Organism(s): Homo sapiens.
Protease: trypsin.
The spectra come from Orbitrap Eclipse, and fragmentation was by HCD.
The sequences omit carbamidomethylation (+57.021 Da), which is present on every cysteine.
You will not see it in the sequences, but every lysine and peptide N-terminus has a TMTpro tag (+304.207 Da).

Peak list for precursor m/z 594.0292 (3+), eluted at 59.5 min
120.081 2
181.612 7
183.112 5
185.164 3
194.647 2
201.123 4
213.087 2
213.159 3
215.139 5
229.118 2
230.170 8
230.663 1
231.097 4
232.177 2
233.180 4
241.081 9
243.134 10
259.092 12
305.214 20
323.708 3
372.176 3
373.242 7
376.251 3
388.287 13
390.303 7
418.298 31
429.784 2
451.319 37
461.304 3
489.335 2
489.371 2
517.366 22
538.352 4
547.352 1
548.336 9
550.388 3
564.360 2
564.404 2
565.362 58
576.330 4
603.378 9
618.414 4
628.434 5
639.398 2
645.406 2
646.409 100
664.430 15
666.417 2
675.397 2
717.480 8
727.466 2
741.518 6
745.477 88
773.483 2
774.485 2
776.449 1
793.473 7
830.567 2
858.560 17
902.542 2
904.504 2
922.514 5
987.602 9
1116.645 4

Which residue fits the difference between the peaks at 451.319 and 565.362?
The distance between the peaks is 114.043, which fits the residue mass of asparagine (N), 114.043.

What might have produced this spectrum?
LVEVIEEVNK, 99%

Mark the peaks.
VI-CO internal 185.164, VE-CO internal 201.123, VI internal 213.159, IE-CO internal 215.139, VE internal 229.118, EE-CO internal 231.097, EE-H2O internal 241.081, IE internal 243.134, EE internal 259.092, cleaved tag 305.214, IEE internal 372.176, a1+ 390.303, b1+ 418.298, y1+ 451.319, a2+ 489.371, b2+ 517.366, y2-H2O+ 547.352, y2-NH3+ 548.336, y2+ 565.362, a3+ 618.414, b3+ 646.409, y3+ 664.430, a4+ 717.480, b4-H2O+ 727.466, b4+ 745.477, y4-NH3+ 776.449, y4+ 793.473, a5+ 830.567, b5+ 858.560, y5-H2O+ 904.504, y5+ 922.514, b6+ 987.602, b7+ 1116.645

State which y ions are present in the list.
y1, y2, y3, y4 and y5.